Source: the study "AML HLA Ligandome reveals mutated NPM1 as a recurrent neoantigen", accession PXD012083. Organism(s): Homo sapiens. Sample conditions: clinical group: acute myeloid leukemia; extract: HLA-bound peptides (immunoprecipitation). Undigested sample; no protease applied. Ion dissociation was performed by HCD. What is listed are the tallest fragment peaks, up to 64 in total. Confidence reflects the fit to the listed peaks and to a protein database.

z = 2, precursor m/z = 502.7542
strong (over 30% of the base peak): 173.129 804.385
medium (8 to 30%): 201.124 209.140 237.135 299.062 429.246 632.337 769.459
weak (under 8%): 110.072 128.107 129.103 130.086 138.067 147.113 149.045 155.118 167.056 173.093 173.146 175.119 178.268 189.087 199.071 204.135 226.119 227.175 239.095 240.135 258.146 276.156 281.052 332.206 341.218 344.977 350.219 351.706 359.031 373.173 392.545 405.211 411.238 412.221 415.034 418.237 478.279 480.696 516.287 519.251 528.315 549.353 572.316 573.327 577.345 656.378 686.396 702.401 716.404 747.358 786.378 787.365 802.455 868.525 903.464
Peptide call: TVGDINTER (confidence 99%)
Modified residues: none
Error: +0.4 ppm
Matched intensity: 61%
Neutral mass: 1003.494 Da
Order taken from the database: T7-E8
Ion assignments:
173.129 a2
175.119 y1
201.124 b2
240.135 b3-H2O
258.146 b3
373.173 b4
405.211 y3
519.251 y4
632.337 y5
747.358 y6
786.378 y7-H2O
787.365 y7-NH3
804.385 y7
903.464 y8
Another precursor seems to contribute: HVIQVPQGK, charge 2, m/z 503.30; its peaks: y1 147.113, y2 204.135, b2 237.135, b3 350.219, y4 429.246, b4 478.279, y5 528.315, b5 577.345, y7 769.459, b7 802.455, y8 868.525